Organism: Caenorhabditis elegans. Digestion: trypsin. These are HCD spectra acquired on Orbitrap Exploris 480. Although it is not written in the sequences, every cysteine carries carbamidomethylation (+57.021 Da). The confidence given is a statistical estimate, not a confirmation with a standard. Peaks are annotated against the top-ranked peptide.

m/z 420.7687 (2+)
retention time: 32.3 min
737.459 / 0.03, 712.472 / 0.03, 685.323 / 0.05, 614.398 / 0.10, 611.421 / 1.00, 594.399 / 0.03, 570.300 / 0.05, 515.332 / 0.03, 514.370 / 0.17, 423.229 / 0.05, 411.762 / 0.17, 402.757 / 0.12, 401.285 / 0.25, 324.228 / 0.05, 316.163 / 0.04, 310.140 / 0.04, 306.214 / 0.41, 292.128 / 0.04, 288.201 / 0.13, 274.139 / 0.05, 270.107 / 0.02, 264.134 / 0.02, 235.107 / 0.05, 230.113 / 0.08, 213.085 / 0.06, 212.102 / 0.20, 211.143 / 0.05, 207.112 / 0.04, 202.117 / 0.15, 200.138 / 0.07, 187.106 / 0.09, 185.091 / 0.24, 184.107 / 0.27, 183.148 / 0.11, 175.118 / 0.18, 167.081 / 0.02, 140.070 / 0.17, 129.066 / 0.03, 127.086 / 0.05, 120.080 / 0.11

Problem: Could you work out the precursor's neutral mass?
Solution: 839.523 Da, from (m/z − 1.00728) × 2.

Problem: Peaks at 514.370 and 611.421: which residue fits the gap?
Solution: They sit 97.051 apart, and that matches proline (P) (residue mass 97.053).

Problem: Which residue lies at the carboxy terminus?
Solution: R, that is, arginine.

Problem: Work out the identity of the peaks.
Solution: y5 = 611.42; y5(2+) = 306.21; y3 = 401.29; b2-H2O = 212.10; y1 = 175.12; y4 = 514.37; precursor-H2O(2+) = 411.76; a2 = 202.12; y2 = 288.20; int(PL-CO) = 183.15; b2 = 230.11; b2-NH3 = 213.09; int(PLL) = 324.23; int(PL) = 211.14; b3-NH3 = 310.14; y5-NH3 = 594.40; y6 = 712.47

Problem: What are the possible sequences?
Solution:
#1 QTPLLIR, probability 99%

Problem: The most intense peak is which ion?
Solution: It is y5 at m/z 611.421: the last 5 residues (PLLIR), charge 1+.